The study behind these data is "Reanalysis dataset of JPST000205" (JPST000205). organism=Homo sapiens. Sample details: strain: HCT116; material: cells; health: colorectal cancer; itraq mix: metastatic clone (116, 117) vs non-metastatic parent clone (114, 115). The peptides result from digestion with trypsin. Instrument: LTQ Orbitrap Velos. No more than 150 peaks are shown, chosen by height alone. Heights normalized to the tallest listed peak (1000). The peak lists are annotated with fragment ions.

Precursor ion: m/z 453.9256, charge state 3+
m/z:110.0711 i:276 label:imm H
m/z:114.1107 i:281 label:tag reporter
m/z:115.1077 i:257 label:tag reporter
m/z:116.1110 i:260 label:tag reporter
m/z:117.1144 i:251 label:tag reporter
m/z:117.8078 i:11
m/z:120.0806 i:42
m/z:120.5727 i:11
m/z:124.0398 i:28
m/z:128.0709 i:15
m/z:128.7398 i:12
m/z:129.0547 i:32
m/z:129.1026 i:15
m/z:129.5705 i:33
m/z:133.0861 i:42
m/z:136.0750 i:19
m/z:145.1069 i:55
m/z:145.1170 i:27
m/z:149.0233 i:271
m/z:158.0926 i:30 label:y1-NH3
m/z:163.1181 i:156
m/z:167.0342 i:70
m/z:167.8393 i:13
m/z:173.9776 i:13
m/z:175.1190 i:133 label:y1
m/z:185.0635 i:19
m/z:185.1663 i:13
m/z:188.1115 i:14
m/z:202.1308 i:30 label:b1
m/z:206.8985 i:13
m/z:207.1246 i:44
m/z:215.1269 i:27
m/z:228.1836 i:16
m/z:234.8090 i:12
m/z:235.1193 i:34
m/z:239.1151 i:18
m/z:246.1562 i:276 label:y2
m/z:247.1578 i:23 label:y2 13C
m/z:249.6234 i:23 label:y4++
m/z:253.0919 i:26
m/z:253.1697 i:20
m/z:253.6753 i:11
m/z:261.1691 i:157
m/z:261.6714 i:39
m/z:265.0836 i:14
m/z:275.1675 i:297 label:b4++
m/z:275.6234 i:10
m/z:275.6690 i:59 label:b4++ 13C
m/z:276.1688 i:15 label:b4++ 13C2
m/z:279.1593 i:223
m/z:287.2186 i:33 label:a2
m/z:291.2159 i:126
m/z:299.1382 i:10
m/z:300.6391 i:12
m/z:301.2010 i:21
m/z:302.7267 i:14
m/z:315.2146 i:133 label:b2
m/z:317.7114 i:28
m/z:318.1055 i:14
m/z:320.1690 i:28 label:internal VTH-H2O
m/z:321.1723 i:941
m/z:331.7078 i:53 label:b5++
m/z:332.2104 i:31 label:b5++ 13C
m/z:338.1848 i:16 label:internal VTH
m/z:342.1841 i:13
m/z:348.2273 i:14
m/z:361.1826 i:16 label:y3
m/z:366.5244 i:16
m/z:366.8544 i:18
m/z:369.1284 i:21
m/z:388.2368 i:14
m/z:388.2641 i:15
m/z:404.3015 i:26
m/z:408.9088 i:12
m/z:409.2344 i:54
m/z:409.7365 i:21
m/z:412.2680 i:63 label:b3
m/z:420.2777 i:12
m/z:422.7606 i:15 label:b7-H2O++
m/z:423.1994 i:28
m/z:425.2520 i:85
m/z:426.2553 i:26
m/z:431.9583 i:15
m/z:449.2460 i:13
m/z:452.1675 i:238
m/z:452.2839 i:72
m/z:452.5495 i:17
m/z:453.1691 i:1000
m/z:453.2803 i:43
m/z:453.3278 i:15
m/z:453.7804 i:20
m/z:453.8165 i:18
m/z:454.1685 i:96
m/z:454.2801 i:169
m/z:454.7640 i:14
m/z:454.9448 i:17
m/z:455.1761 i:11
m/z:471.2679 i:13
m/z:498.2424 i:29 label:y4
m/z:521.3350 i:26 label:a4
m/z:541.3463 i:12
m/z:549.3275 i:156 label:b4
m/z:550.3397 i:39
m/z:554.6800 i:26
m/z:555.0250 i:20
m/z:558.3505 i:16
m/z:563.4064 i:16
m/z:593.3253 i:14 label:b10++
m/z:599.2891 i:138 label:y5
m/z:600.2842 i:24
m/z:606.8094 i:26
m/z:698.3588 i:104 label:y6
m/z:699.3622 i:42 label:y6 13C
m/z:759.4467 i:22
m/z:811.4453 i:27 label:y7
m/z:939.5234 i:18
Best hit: [iTRAQ4plex]-GIPHLVTHDAR
Chance of being right: 99%
PTMs: an iTRAQ 4-plex tag on the N-terminus | Monoisotopic mass: 1358.7541 Da | Error: +0.7 ppm | Intensity explained: 38% | Bond coverage: 10 of 10 | Precursor neutral mass: 1358.755 Da | Order not fixed by the main ion series: none